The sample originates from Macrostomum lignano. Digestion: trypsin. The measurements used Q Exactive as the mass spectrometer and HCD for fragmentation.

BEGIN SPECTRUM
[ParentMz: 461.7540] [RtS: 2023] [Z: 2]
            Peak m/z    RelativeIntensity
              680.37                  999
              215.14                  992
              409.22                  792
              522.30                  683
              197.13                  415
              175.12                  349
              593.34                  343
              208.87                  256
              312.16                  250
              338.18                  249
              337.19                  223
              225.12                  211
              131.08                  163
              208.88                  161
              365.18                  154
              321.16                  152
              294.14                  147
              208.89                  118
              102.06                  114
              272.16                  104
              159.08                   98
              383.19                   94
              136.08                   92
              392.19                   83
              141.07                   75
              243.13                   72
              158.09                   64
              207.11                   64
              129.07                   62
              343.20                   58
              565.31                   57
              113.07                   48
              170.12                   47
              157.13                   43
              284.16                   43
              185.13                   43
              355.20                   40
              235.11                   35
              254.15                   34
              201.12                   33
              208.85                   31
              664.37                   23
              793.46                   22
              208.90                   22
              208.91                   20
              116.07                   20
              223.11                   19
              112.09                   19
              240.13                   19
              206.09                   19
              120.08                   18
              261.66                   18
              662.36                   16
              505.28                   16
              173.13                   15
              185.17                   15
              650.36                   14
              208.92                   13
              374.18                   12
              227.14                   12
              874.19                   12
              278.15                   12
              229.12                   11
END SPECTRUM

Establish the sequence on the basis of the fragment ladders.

Neutral precursor mass: 921.493 Da, from m/z 461.7540 at charge 2+.

y ladder as read from the C-terminus, with water plus a proton (19.018) as the base:
y1 175.12: +156.10 = R
y2 338.18: +163.06 = Y
y3 409.22: +71.04 = A
y4 522.30: +113.08 = L/I
y5 593.34: +71.04 = A
y6 680.37: +87.03 = S
y7 793.46: +113.09 = L/I
From the final y ion to the full peptide (MH+): 129.04 = E

Match: ELSALAYR, calculated mass 921.492 Da. Note that the steps do not separate L from I.

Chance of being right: 0.99
Explained peaks: 680.37 = y6, 215.14 = a2, 409.22 = y3, 522.30 = y4, 175.12 = y1, 593.34 = y5, 312.16 = b3-H2O, 338.18 = y2, 225.12 = b2-H2O, 131.08 = internal SA-CO, 321.16 = y2-NH3, 102.06 = a1, 272.16 = internal LSA, 159.08 = internal SA, 383.19 = b4-H2O, 136.08 = imm Y, 392.19 = y3-NH3, 141.07 = internal SA-H2O, 243.13 = b2, 158.09 = y1-NH3, 207.11 = internal AY-CO, 343.20 = internal SALA, 157.13 = internal AL-CO, 185.13 = internal AL, 235.11 = internal AY, 254.15 = internal LSA-H2O, 201.12 = internal LS, 793.46 = y7, 112.09 = imm R-NH3, 261.66 = y4++, 662.36 = y6-H2O, 505.28 = y4-NH3, 173.13 = internal LS-CO